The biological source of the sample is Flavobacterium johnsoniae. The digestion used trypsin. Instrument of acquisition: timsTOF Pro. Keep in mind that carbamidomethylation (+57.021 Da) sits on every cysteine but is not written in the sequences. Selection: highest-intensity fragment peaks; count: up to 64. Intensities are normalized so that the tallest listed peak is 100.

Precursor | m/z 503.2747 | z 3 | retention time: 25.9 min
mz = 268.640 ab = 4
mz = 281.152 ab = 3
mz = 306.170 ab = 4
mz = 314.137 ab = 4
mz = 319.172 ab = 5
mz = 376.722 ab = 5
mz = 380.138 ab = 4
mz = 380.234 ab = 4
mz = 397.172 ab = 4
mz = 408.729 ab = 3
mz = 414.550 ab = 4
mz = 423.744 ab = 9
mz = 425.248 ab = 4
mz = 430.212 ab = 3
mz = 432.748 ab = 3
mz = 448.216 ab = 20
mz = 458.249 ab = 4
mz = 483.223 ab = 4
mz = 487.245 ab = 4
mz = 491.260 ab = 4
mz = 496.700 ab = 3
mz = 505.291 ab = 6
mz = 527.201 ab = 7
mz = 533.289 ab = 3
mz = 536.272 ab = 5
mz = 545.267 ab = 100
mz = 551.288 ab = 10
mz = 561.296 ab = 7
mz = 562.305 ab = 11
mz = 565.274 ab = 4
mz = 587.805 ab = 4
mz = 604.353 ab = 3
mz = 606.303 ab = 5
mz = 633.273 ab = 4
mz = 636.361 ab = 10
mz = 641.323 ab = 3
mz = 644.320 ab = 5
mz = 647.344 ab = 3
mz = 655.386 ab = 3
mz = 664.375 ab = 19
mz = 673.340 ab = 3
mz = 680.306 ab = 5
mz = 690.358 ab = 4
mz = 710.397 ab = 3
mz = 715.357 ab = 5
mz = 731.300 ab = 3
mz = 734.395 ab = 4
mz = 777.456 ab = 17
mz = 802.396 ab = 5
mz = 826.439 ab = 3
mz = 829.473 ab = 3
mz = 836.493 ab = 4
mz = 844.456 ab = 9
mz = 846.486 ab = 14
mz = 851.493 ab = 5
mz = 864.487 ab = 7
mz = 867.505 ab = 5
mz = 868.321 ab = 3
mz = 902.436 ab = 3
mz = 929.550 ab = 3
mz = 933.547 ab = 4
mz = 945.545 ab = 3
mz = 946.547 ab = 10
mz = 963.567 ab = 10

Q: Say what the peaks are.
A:
319.172 → y3 +SGR
448.216 → y4 +E
545.267 → y5 +P
844.456 → y8 +LSV
604.353 → y11++ +HIL
690.358 → y13++ +GD
551.288 → b5
664.375 → b6 +L
777.456 → b7 +L
864.487 → b8 +S
432.748 → b8++
963.567 → b9 +V
430.212 → y4-H2O
826.439 → y8-H2O
533.289 → b5-H2O
647.344 → b6-NH3
380.234 → b7-H2O++
846.486 → b8-H2O
423.744 → b8-H2O++
945.545 → b9-H2O
946.547 → b9-NH3
836.493 → a8

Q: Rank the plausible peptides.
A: KGDHILLSVPESGR, probable, 90%

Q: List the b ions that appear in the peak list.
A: b5, b6, b7, b8 and b9.